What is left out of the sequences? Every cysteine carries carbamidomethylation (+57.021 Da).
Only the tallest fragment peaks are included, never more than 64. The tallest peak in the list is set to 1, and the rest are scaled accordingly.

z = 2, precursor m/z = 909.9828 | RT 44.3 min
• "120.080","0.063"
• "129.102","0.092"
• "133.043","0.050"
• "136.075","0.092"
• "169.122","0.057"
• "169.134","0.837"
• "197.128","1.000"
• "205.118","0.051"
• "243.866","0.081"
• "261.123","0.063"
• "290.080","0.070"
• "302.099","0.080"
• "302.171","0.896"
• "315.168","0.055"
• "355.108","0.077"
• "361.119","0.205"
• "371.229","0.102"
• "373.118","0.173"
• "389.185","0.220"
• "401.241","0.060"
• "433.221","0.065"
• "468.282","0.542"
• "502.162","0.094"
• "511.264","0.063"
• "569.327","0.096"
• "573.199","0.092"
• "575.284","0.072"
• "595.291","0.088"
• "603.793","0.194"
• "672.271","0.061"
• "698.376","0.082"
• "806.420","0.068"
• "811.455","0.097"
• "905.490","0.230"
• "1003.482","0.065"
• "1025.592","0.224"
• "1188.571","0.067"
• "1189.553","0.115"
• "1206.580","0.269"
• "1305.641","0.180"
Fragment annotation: 205.118 -> y2 | 302.171 -> y3 | 401.241 -> y4 | 806.420 -> b7 | 905.490 -> b8 | 575.284 -> b10²⁺ | 1206.580 -> b11 | 603.793 -> b11²⁺ | 1305.641 -> b12 | 433.221 -> b4-NH3 | 1003.482 -> b9-NH3 | 1188.571 -> b11-H2O | 1189.553 -> b11-NH3 | 302.099 -> internal DEG
Best match: QIHALENVDEGVIVPVS
P(correct): 0.99
Theoretical neutral mass: 1817.9523 Da
Cleavages seen: 8 of 16
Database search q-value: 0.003
Species: Arabidopsis thaliana
Precursor neutral mass: 1817.951 Da
Specificity: one end was not made by the enzyme
Residues whose order the peaks leave open: Q1-N7, D9-E10, V16-S17

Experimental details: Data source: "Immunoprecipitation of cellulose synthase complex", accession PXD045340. Organism: Arabidopsis thaliana. Sample details: material: seedlings; genotype: expressing LTi6b-GFP; treatment: control bait LTi6b-GFP; time: 10 days old; extract: GFP-Trap immunoprecipitation, on-bead trypsin digest. Enzyme: trypsin. Instrument = Q Exactive; fragmentation = HCD.